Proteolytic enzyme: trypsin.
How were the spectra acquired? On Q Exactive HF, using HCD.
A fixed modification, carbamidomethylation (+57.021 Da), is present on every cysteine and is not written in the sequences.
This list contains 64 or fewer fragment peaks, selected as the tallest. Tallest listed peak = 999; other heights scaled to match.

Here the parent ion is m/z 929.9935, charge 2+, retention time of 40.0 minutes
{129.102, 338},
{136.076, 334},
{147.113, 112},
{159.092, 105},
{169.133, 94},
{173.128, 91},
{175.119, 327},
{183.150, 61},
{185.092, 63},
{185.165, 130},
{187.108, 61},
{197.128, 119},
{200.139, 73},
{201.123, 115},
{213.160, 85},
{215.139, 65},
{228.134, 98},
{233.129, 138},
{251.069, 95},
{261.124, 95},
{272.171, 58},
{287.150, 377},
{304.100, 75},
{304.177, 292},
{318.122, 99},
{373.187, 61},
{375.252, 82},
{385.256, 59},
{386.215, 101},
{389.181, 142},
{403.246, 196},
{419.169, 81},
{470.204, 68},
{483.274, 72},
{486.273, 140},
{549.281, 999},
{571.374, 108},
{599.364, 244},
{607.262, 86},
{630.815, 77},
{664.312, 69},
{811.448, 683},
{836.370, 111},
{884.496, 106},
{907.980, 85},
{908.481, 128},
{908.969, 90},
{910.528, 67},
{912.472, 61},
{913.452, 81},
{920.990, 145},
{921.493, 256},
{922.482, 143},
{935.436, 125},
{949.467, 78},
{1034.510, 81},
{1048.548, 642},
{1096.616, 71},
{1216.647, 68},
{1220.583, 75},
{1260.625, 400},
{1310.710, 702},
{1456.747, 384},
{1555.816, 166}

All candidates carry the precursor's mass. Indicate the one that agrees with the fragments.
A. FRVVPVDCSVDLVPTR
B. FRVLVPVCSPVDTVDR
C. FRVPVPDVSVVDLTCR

C, sequence FRVPVPDVSVVDLTCR. Counting the matched b and y ions gives 8 for A, 6 for B and 14 for C.

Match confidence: 99%
Explained peaks: 549.281 (y4); 1310.710 (b12); 811.448 (b7); 1048.548 (y9); 1260.625 (y11); 1456.747 (y13); 287.150 (b2-NH3); 175.119 (y1); 304.177 (b2); 921.493 (parent-H2O 2+ iso1); 599.364 (b5); 403.246 (b3); 1555.816 (y14); 920.990 (parent-H2O 2+); 197.128 (VP internal); 571.374 (a5); 386.215 (b3-NH3); 318.122 (y2-NH3); 169.133 (VP-CO internal); 375.252 (a3); 419.169 (y3-NH3); 630.815 (y11 2+); 483.274 (b4-NH3); 1096.616 (b10); 664.312 (y5); 215.139 (LT internal); 187.108 (VS internal)